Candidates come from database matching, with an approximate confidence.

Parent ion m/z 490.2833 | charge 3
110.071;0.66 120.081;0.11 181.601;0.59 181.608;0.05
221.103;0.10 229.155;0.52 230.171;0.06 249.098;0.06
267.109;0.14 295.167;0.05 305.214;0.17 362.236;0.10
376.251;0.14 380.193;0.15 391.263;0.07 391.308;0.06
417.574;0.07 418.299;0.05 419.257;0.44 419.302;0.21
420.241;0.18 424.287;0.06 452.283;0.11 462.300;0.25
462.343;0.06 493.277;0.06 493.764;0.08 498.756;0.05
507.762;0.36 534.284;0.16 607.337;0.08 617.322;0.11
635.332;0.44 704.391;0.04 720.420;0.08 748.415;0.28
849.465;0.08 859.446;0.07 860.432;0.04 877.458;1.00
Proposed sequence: [TMTpro]-DNTIEHLLPL
How sure: firm
Elemental formula: C60[13C]7H110N14[15N]2O20; Calculated monoisotopic mass: 1467.8258 Da; Precursor mass error: +1.6 ppm; Matched intensity: 63%; Cleavages seen: 7 of 9; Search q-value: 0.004; Protein: Serine/threonine-protein phosphatase 2A 65 kDa regulatory subunit A alpha isoform (Ppp2r1a, Q76MZ3); Organism: Mus musculus; Neutral mass: 1467.828 Da; Order taken from the database: P9-L10
What each peak is: 229.155 [y2] | 420.241 [b1] | 534.284 [b2] | 635.332 [b3] | 748.415 [b4] | 877.458 [b5] | 507.762 [b6 2+] | 617.322 [b3-H2O] | 859.446 [b5-H2O] | 860.432 [b5-NH3] | 498.756 [b6-H2O 2+] | 607.337 [a3] | 720.420 [a4] | 849.465 [a5] | 249.098 [internal-EH-H2O] | 267.109 [internal-EH] | 380.193 [internal-IEH] | 493.277 [internal-IEHL] | 110.071 [immonium H] | 305.214 [cleaved tag]

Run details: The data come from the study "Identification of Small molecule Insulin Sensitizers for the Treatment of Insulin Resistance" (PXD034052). Sample from Mus musculus. Recorded for this sample: multiplex: pooled TMTpro-16plex channels of mixed experimental conditions. Proteolytic enzyme: trypsin. MS/MS on Orbitrap Eclipse, fragmentation by HCD.